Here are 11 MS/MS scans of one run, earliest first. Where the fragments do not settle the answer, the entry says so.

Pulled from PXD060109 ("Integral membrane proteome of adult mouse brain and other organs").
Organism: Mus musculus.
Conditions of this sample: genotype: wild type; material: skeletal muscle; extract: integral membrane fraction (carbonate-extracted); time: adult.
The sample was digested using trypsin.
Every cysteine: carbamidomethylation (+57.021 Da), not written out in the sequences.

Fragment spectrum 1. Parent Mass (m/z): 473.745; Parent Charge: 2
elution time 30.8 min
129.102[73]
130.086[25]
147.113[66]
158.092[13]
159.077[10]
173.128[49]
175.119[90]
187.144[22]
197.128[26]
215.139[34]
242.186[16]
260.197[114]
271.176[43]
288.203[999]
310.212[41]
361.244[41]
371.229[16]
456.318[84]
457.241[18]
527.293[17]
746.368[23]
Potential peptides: unassigned
Measured neutral mass: 945.475 Da

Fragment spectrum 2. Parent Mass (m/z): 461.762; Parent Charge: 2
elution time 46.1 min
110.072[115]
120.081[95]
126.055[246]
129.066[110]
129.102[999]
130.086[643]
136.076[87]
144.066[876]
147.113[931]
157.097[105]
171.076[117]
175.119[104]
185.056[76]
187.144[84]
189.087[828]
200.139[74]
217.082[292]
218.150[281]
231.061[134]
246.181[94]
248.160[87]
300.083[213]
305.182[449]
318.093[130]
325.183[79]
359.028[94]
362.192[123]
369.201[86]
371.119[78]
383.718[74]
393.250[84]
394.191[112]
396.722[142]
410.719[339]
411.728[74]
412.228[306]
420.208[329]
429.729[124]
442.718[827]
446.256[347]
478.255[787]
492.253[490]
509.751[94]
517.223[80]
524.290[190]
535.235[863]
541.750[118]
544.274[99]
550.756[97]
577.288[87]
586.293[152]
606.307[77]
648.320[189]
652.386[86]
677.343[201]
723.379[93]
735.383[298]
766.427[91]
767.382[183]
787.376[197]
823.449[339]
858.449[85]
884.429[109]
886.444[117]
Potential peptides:
* VGNKMFVK [confident]
PTMs: none; Calculated monoisotopic mass: 921.5106 Da; Share of listed intensity explained: 27%; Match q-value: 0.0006; Measured neutral mass: 921.509 Da
Labelled peaks:
110.072[115] n/a
120.081[95] imm(F)
126.055[246] n/a
129.066[110] n/a
129.102[999] a2
130.086[643] y1-NH3
136.076[87] n/a
144.066[876] n/a
147.113[931] y1
157.097[105] b2
171.076[117] n/a
175.119[104] n/a
185.056[76] n/a
187.144[84] n/a
189.087[828] n/a
200.139[74] n/a
217.082[292] n/a
218.150[281] n/a
231.061[134] n/a
246.181[94] y2
248.160[87] n/a
300.083[213] n/a
305.182[449] n/a
318.093[130] n/a
325.183[79] n/a
359.028[94] n/a
362.192[123] n/a
369.201[86] n/a
371.119[78] n/a
383.718[74] y6²⁺
393.250[84] y3
394.191[112] n/a
396.722[142] n/a
410.719[339] n/a
411.728[74] n/a
412.228[306] y7²⁺
420.208[329] n/a
429.729[124] n/a
442.718[827] n/a
446.256[347] n/a
478.255[787] n/a
492.253[490] n/a
509.751[94] n/a
517.223[80] n/a
524.290[190] y4
535.235[863] n/a
541.750[118] n/a
544.274[99] n/a
550.756[97] n/a
577.288[87] n/a
586.293[152] n/a
606.307[77] n/a
648.320[189] n/a
652.386[86] y5
677.343[201] b6
723.379[93] n/a
735.383[298] n/a
766.427[91] y6
767.382[183] n/a
787.376[197] n/a
823.449[339] y7
858.449[85] n/a
884.429[109] n/a
886.444[117] n/a

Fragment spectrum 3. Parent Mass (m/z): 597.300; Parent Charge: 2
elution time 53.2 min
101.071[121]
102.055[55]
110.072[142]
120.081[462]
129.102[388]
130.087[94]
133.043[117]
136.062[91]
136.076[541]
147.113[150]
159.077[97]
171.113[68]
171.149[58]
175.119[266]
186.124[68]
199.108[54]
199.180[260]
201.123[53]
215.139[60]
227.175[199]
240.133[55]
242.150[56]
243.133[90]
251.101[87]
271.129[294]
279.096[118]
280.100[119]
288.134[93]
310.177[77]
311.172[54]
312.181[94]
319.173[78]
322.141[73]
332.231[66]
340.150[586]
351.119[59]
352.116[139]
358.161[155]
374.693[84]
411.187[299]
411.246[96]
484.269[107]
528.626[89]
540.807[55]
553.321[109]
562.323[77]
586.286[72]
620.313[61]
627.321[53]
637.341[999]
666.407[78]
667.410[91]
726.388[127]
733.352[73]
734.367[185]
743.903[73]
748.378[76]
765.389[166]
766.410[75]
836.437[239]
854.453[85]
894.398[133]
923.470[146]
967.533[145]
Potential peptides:
* [+27.9949]-ELSAQPEVHR [probable]
PTMs: formylation on the N-terminus; Calculated monoisotopic mass: 1192.5837 Da; Share of listed intensity explained: 44%; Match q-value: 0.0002; Measured neutral mass: 1192.585 Da
Labelled peaks:
101.071[121] imm(Q)
102.055[55] imm(E)
110.072[142] imm(H)
120.081[462] n/a
129.102[388] n/a
130.087[94] n/a
133.043[117] n/a
136.062[91] n/a
136.076[541] n/a
147.113[150] n/a
159.077[97] int. SA
171.113[68] n/a
171.149[58] n/a
175.119[266] y1
186.124[68] n/a
199.108[54] n/a
199.180[260] n/a
201.123[53] int. LS
215.139[60] n/a
227.175[199] n/a
240.133[55] n/a
242.150[56] n/a
243.133[90] a2
251.101[87] n/a
271.129[294] b2
279.096[118] n/a
280.100[119] n/a
288.134[93] n/a
310.177[77] n/a
311.172[54] n/a
312.181[94] y2
319.173[78] y5²⁺
322.141[73] n/a
332.231[66] n/a
340.150[586] b3-H2O
351.119[59] n/a
352.116[139] n/a
358.161[155] b3
374.693[84] y6-NH3²⁺
411.187[299] b4-H2O
411.246[96] y3
484.269[107] n/a
528.626[89] n/a
540.807[55] n/a
553.321[109] n/a
562.323[77] n/a
586.286[72] n/a
620.313[61] y5-NH3
627.321[53] n/a
637.341[999] y5
666.407[78] n/a
667.410[91] n/a
726.388[127] n/a
733.352[73] n/a
734.367[185] n/a
743.903[73] n/a
748.378[76] y6-NH3
765.389[166] y6
766.410[75] n/a
836.437[239] y7
854.453[85] n/a
894.398[133] n/a
923.470[146] y8
967.533[145] n/a

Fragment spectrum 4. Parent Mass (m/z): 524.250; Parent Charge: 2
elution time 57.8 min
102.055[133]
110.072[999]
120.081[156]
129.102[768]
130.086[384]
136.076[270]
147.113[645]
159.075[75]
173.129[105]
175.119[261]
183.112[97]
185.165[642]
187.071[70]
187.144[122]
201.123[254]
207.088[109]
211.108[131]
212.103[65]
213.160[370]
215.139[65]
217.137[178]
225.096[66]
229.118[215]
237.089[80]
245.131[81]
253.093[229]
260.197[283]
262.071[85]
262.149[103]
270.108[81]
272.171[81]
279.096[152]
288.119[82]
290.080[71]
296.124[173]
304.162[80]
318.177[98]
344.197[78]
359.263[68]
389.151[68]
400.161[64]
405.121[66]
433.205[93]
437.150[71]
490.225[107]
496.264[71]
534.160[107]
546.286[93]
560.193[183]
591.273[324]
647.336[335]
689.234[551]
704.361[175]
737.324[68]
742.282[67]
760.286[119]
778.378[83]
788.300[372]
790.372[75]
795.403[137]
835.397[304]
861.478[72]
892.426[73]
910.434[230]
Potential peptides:
* HS[+27.9949]FCEVLK [probable]
PTMs: formylation on S2; Calculated monoisotopic mass: 1046.4855 Da; Share of listed intensity explained: 47%; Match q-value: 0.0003; Measured neutral mass: 1046.485 Da
Labelled peaks:
102.055[133] imm(E)
110.072[999] imm(H)
120.081[156] imm(F)
129.102[768] y1-H2O
130.086[384] y1-NH3
136.076[270] n/a
147.113[645] y1
159.075[75] n/a
173.129[105] n/a
175.119[261] n/a
183.112[97] n/a
185.165[642] n/a
187.071[70] n/a
187.144[122] n/a
201.123[254] n/a
207.088[109] n/a
211.108[131] n/a
212.103[65] n/a
213.160[370] n/a
215.139[65] n/a
217.137[178] n/a
225.096[66] a2
229.118[215] n/a
237.089[80] n/a
245.131[81] n/a
253.093[229] b2
260.197[283] y2
262.071[85] n/a
262.149[103] n/a
270.108[81] n/a
272.171[81] n/a
279.096[152] n/a
288.119[82] n/a
290.080[71] n/a
296.124[173] n/a
304.162[80] n/a
318.177[98] n/a
344.197[78] n/a
359.263[68] y3
389.151[68] int. CEV
400.161[64] b3
405.121[66] n/a
433.205[93] n/a
437.150[71] int. FCE
490.225[107] n/a
496.264[71] n/a
534.160[107] n/a
546.286[93] n/a
560.193[183] b4
591.273[324] n/a
647.336[335] n/a
689.234[551] b5
704.361[175] n/a
737.324[68] n/a
742.282[67] n/a
760.286[119] n/a
778.378[83] y6-NH3
788.300[372] b6
790.372[75] n/a
795.403[137] y6
835.397[304] n/a
861.478[72] n/a
892.426[73] y7-H2O
910.434[230] y7

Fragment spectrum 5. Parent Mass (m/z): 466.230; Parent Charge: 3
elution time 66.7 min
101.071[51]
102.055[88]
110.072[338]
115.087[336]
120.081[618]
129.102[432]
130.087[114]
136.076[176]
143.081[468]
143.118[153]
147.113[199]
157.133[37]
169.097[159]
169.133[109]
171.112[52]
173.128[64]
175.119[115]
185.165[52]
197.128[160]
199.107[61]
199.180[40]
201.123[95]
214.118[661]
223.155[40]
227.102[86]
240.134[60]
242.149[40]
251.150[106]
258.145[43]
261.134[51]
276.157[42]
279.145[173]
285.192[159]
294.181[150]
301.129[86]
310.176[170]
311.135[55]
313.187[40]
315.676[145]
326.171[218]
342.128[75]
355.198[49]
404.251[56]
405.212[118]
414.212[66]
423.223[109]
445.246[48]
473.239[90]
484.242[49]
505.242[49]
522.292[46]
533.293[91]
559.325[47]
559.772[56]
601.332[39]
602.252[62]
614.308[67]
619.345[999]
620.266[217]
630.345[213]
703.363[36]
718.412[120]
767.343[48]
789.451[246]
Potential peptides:
* [+27.9949]-LHPEDFPEKEK [probable]
PTMs: formylation on the N-terminus; Calculated monoisotopic mass: 1395.6670 Da; Share of listed intensity explained: 36%; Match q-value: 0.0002; Measured neutral mass: 1395.668 Da
Labelled peaks:
101.071[51] n/a
102.055[88] imm(E)
110.072[338] imm(H)
115.087[336] n/a
120.081[618] imm(F)
129.102[432] y1-H2O
130.087[114] y1-NH3
136.076[176] n/a
143.081[468] n/a
143.118[153] n/a
147.113[199] y1
157.133[37] n/a
169.097[159] n/a
169.133[109] n/a
171.112[52] n/a
173.128[64] n/a
175.119[115] n/a
185.165[52] n/a
197.128[160] n/a
199.107[61] n/a
199.180[40] n/a
201.123[95] n/a
214.118[661] n/a
223.155[40] n/a
227.102[86] n/a
240.134[60] n/a
242.149[40] n/a
251.150[106] a2
258.145[43] y2-H2O
261.134[51] b2-H2O
276.157[42] y2
279.145[173] b2
285.192[159] n/a
294.181[150] n/a
301.129[86] n/a
310.176[170] n/a
311.135[55] n/a
313.187[40] n/a
315.676[145] y5²⁺
326.171[218] n/a
342.128[75] int. PED
355.198[49] int. PEK
404.251[56] y3
405.212[118] n/a
414.212[66] n/a
423.223[109] n/a
445.246[48] n/a
473.239[90] n/a
484.242[49] int. PEKE
505.242[49] b4
522.292[46] n/a
533.293[91] y4
559.325[47] n/a
559.772[56] y9²⁺
601.332[39] n/a
602.252[62] b5-H2O
614.308[67] n/a
619.345[999] n/a
620.266[217] b5
630.345[213] y5
703.363[36] n/a
718.412[120] n/a
767.343[48] b6
789.451[246] n/a

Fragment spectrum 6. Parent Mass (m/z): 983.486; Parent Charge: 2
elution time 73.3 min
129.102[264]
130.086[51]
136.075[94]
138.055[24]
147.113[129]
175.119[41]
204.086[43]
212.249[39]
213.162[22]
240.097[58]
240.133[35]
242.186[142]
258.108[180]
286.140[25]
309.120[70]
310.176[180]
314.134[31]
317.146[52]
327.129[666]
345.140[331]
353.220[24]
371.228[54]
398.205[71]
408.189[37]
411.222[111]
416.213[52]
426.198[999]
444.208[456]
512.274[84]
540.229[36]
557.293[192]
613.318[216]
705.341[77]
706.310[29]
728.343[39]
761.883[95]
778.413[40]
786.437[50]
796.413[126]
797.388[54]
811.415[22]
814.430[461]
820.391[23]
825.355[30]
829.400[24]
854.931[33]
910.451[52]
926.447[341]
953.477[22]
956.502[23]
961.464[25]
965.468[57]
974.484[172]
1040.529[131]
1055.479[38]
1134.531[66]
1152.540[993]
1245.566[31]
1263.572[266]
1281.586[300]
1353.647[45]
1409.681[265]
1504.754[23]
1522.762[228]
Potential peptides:
* [+27.9949]-TQSVLKEPEPTDTTTYK [probable]
PTMs: formylation on the N-terminus; Calculated monoisotopic mass: 1964.9579 Da; Share of listed intensity explained: 92%; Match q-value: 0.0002; Measured neutral mass: 1964.957 Da
Labelled peaks:
129.102[264] y1-H2O
130.086[51] y1-NH3
136.075[94] imm(Y)
138.055[24] n/a
147.113[129] y1
175.119[41] n/a
204.086[43] n/a
212.249[39] n/a
213.162[22] int. VL
240.097[58] b2-H2O
240.133[35] n/a
242.186[142] int. LK
258.108[180] b2
286.140[25] n/a
309.120[70] n/a
310.176[180] y2
314.134[31] int. PTD
317.146[52] a3
327.129[666] b3-H2O
345.140[331] b3
353.220[24] int. LKE-H2O
371.228[54] int. LKE
398.205[71] n/a
408.189[37] n/a
411.222[111] y3
416.213[52] a4
426.198[999] b4-H2O
444.208[456] b4
512.274[84] y4
540.229[36] int. PEPTD
557.293[192] b5
613.318[216] y5
705.341[77] y12²⁺
706.310[29] n/a
728.343[39] y6
761.883[95] y13²⁺
778.413[40] n/a
786.437[50] a7
796.413[126] b7-H2O
797.388[54] n/a
811.415[22] y14²⁺
814.430[461] b7
820.391[23] b15-NH3²⁺
825.355[30] n/a
829.400[24] y7
854.931[33] y15²⁺
910.451[52] n/a
926.447[341] y8
953.477[22] n/a
956.502[23] n/a
961.464[25] n/a
965.468[57] n/a
974.484[172] precursor-H2O²⁺
1040.529[131] b9
1055.479[38] y9
1134.531[66] y10-H2O
1152.540[993] y10
1245.566[31] n/a
1263.572[266] y11-H2O
1281.586[300] y11
1353.647[45] b12
1409.681[265] y12
1504.754[23] y13-H2O
1522.762[228] y13

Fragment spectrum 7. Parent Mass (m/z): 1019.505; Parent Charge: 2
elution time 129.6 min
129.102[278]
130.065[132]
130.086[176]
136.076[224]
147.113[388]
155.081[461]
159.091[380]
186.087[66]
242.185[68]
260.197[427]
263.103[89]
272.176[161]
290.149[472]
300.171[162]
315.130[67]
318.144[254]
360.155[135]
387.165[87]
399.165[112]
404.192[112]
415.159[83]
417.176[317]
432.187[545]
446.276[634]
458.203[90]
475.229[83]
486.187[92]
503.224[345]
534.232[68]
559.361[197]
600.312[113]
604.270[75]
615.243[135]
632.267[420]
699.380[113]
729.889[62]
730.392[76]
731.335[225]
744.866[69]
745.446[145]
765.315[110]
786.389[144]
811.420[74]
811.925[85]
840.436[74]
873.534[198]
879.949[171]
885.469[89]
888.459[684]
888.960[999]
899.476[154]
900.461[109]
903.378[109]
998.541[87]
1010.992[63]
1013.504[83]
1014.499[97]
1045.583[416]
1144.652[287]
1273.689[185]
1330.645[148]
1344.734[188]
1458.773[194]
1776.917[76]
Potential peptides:
* [+27.9949]-YAPGYNAEVGDKWIWLK [probable]
PTMs: formylation on the N-terminus; Calculated monoisotopic mass: 2036.9996 Da; Share of listed intensity explained: 76%; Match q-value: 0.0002; Measured neutral mass: 2036.995 Da
Labelled peaks:
129.102[278] y1-H2O
130.065[132] n/a
130.086[176] y1-NH3
136.076[224] imm(Y)
147.113[388] y1
155.081[461] int. PG
159.091[380] imm(W)
186.087[66] int. NA
242.185[68] y2-H2O
260.197[427] y2
263.103[89] b2
272.176[161] int. WI-CO
290.149[472] n/a
300.171[162] int. WI
315.130[67] int. NAE
318.144[254] int. PGY
360.155[135] b3
387.165[87] n/a
399.165[112] b4-H2O
404.192[112] n/a
415.159[83] n/a
417.176[317] b4
432.187[545] int. PGYN
446.276[634] y3
458.203[90] n/a
475.229[83] n/a
486.187[92] n/a
503.224[345] int. PGYNA
534.232[68] n/a
559.361[197] y4
600.312[113] n/a
604.270[75] n/a
615.243[135] n/a
632.267[420] int. PGYNAE
699.380[113] n/a
729.889[62] y12²⁺
730.392[76] y12²⁺ 13C
731.335[225] n/a
744.866[69] n/a
745.446[145] y5
765.315[110] b7
786.389[144] n/a
811.420[74] y13²⁺
811.925[85] y13²⁺ 13C
840.436[74] n/a
873.534[198] y6
879.949[171] y15-NH3²⁺
885.469[89] n/a
888.459[684] y15²⁺
888.960[999] y15²⁺ 13C
899.476[154] n/a
900.461[109] n/a
903.378[109] n/a
998.541[87] n/a
1010.992[63] precursor-NH3²⁺
1013.504[83] n/a
1014.499[97] n/a
1045.583[416] y8
1144.652[287] y9
1273.689[185] y10
1330.645[148] n/a
1344.734[188] y11
1458.773[194] y12
1776.917[76] n/a

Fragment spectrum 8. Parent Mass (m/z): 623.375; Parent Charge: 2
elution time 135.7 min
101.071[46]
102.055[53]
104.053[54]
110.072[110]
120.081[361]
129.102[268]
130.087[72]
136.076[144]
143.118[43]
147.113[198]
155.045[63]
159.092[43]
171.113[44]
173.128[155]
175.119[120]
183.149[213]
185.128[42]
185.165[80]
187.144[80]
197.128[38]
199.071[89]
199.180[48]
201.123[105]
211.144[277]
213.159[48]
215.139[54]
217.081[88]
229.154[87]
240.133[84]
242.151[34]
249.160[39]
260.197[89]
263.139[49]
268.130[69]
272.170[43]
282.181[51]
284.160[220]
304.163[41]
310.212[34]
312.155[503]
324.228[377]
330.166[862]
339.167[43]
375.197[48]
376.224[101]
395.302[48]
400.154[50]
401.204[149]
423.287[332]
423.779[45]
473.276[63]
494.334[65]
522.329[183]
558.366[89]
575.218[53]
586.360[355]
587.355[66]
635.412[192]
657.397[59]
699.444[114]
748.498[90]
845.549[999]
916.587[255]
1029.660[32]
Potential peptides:
* [+27.9949]-TSLAPIIVYIK [likely]
* TS[+27.9949]LAPIIVYIK [unlikely]
Measured neutral mass: 1244.735 Da
Labelled peaks (best match):
101.071[46] n/a
102.055[53] a1
104.053[54] n/a
110.072[110] n/a
120.081[361] n/a
129.102[268] y1-H2O
130.087[72] y1-NH3
136.076[144] imm(Y)
143.118[43] n/a
147.113[198] y1
155.045[63] n/a
159.092[43] n/a
171.113[44] n/a
173.128[155] int. SL-CO
175.119[120] n/a
183.149[213] int. PI-CO
185.128[42] int. LA
185.165[80] int. IV-CO
187.144[80] n/a
197.128[38] n/a
199.071[89] b2-H2O
199.180[48] n/a
201.123[105] int. SL
211.144[277] int. PI
213.159[48] int. IV
215.139[54] n/a
217.081[88] b2
229.154[87] n/a
240.133[84] n/a
242.151[34] n/a
249.160[39] n/a
260.197[89] y2
263.139[49] int. VY
268.130[69] n/a
272.170[43] n/a
282.181[51] int. LAP
284.160[220] n/a
304.163[41] n/a
310.212[34] n/a
312.155[503] b3-H2O
324.228[377] int. PII
330.166[862] b3
339.167[43] n/a
375.197[48] n/a
376.224[101] int. IVY
395.302[48] n/a
400.154[50] n/a
401.204[149] b4
423.287[332] n/a
423.779[45] n/a
473.276[63] n/a
494.334[65] n/a
522.329[183] y4
558.366[89] n/a
575.218[53] n/a
586.360[355] int. PIIVY
587.355[66] n/a
635.412[192] y5
657.397[59] n/a
699.444[114] int. PIIVYI
748.498[90] y6
845.549[999] y7
916.587[255] y8
1029.660[32] n/a

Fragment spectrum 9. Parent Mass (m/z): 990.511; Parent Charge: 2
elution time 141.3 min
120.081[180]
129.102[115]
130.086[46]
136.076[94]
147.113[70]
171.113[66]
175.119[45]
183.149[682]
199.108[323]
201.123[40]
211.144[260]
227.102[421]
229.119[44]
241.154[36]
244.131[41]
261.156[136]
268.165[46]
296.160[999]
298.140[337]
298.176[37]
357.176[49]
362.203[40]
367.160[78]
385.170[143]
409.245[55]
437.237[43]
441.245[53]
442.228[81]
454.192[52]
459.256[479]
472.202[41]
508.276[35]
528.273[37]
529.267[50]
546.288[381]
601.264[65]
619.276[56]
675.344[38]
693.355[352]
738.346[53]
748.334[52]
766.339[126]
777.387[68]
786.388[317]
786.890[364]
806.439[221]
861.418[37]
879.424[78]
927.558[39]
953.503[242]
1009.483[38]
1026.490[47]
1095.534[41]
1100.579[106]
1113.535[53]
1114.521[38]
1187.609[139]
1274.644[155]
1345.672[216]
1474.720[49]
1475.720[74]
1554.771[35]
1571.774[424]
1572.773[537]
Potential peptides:
* [+27.9949]-AVPIPEASSFFIFSPTNK [probable]
PTMs: formylation on the N-terminus; Calculated monoisotopic mass: 1979.0040 Da; Share of listed intensity explained: 88%; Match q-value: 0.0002; Measured neutral mass: 1979.007 Da
Labelled peaks:
120.081[180] imm(F)
129.102[115] y1-H2O
130.086[46] y1-NH3
136.076[94] n/a
147.113[70] y1
171.113[66] a2
175.119[45] n/a
183.149[682] int. PI-CO
199.108[323] b2
201.123[40] n/a
211.144[260] int. PI
227.102[421] int. PE
229.119[44] n/a
241.154[36] n/a
244.131[41] y2-NH3
261.156[136] y2
268.165[46] a3
296.160[999] b3
298.140[337] int. PEA
298.176[37] n/a
357.176[49] n/a
362.203[40] y3
367.160[78] n/a
385.170[143] int. PEAS
409.245[55] b4
437.237[43] int. PIPE
441.245[53] y4-H2O
442.228[81] y4-NH3
454.192[52] n/a
459.256[479] y4
472.202[41] int. PEASS
508.276[35] int. PIPEA
528.273[37] y5-H2O
529.267[50] y5-NH3
546.288[381] y5
601.264[65] n/a
619.276[56] int. PEASSF
675.344[38] y6-H2O
693.355[352] y6
738.346[53] n/a
748.334[52] n/a
766.339[126] n/a
777.387[68] y14-H2O²⁺
786.388[317] y14²⁺
786.890[364] y14²⁺ 13C
806.439[221] y7
861.418[37] n/a
879.424[78] n/a
927.558[39] n/a
953.503[242] y8
1009.483[38] n/a
1026.490[47] n/a
1095.534[41] n/a
1100.579[106] y9
1113.535[53] n/a
1114.521[38] n/a
1187.609[139] y10
1274.644[155] y11
1345.672[216] y12
1474.720[49] y13
1475.720[74] y13 13C
1554.771[35] n/a
1571.774[424] y14
1572.773[537] y14 13C

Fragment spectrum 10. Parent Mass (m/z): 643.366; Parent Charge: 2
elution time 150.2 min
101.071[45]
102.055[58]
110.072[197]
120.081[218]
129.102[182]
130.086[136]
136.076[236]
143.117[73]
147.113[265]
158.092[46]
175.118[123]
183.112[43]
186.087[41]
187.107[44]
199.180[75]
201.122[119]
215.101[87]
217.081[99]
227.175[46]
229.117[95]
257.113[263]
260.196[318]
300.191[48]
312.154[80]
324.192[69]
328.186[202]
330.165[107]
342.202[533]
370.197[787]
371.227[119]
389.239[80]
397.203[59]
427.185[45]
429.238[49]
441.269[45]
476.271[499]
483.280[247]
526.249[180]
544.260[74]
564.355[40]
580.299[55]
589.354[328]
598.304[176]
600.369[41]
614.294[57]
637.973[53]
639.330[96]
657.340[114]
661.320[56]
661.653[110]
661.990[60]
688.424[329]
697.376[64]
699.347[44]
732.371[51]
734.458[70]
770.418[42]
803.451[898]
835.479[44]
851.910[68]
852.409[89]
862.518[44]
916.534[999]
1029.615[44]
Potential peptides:
* [+27.9949]-LDILDVLSEIK [probable]
PTMs: formylation on the N-terminus; Calculated monoisotopic mass: 1284.7177 Da; Share of listed intensity explained: 75%; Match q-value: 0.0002; Measured neutral mass: 1284.717 Da
Labelled peaks:
101.071[45] n/a
102.055[58] imm(E)
110.072[197] n/a
120.081[218] n/a
129.102[182] y1-H2O
130.086[136] y1-NH3
136.076[236] n/a
143.117[73] n/a
147.113[265] y1
158.092[46] n/a
175.118[123] n/a
183.112[43] int. LS-H2O
186.087[41] n/a
187.107[44] int. DV-CO
199.180[75] int. IL-CO
201.122[119] int. LS
215.101[87] int. DV
217.081[99] int. SE
227.175[46] int. IL
229.117[95] a2
257.113[263] b2
260.196[318] y2
300.191[48] int. VLS
312.154[80] int. LSE-H2O
324.192[69] n/a
328.186[202] int. LDV
330.165[107] int. LSE
342.202[533] a3
370.197[787] b3
371.227[119] y3-H2O
389.239[80] y3
397.203[59] n/a
427.185[45] n/a
429.238[49] n/a
441.269[45] int. ILDV
476.271[499] y4
483.280[247] b4
526.249[180] n/a
544.260[74] n/a
564.355[40] n/a
580.299[55] b5-H2O
589.354[328] y5
598.304[176] b5
600.369[41] n/a
614.294[57] n/a
637.973[53] n/a
639.330[96] n/a
657.340[114] n/a
661.320[56] n/a
661.653[110] n/a
661.990[60] n/a
688.424[329] y6
697.376[64] b6
699.347[44] n/a
732.371[51] n/a
734.458[70] n/a
770.418[42] n/a
803.451[898] y7
835.479[44] n/a
851.910[68] n/a
852.409[89] n/a
862.518[44] n/a
916.534[999] y8
1029.615[44] y9

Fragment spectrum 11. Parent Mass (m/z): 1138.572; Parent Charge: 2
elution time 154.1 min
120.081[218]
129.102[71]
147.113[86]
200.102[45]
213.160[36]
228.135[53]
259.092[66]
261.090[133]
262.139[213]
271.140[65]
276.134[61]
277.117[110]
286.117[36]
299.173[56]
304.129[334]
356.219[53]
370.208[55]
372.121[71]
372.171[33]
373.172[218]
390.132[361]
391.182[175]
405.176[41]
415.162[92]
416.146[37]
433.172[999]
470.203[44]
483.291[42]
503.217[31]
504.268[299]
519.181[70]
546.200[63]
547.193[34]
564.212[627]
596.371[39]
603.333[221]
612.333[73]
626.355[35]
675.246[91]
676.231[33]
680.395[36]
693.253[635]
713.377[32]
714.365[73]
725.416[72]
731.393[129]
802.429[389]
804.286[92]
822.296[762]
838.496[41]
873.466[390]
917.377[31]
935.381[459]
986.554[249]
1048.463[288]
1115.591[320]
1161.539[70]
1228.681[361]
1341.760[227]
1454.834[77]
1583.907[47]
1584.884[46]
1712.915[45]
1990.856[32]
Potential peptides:
* [+27.9949]-QFEMEELILELAAQVLEDK [probable]
PTMs: formylation on the N-terminus; Calculated monoisotopic mass: 2275.1294 Da; Share of listed intensity explained: 94%; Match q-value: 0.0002; Measured neutral mass: 2275.129 Da
Labelled peaks:
120.081[218] imm(F)
129.102[71] y1-H2O
147.113[86] y1
200.102[45] int. AQ
213.160[36] int. VL
228.135[53] int. QV
259.092[66] int. EE
261.090[133] int. EM
262.139[213] y2
271.140[65] int. AAQ
276.134[61] a2
277.117[110] int. FE
286.117[36] b2-H2O
299.173[56] int. AQV
304.129[334] b2
356.219[53] int. ELI
370.208[55] int. AAQV
372.121[71] int. EME-H2O
372.171[33] n/a
373.172[218] y3-H2O
390.132[361] int. EME
391.182[175] y3
405.176[41] a3
415.162[92] b3-H2O
416.146[37] b3-NH3
433.172[999] b3
470.203[44] n/a
483.291[42] n/a
503.217[31] int. MEEL
504.268[299] y4
519.181[70] n/a
546.200[63] b4-H2O
547.193[34] n/a
564.212[627] b4
596.371[39] n/a
603.333[221] y5
612.333[73] n/a
626.355[35] n/a
675.246[91] b5-H2O
676.231[33] b5-NH3
680.395[36] n/a
693.253[635] b5
713.377[32] y6-H2O
714.365[73] y6-NH3
725.416[72] n/a
731.393[129] y6
802.429[389] y7
804.286[92] b6-H2O
822.296[762] b6
838.496[41] n/a
873.466[390] y8
917.377[31] b7-H2O
935.381[459] b7
986.554[249] y9
1048.463[288] b8
1115.591[320] y10
1161.539[70] b9
1228.681[361] y11
1341.760[227] y12
1454.834[77] y13
1583.907[47] n/a
1584.884[46] n/a
1712.915[45] y15
1990.856[32] n/a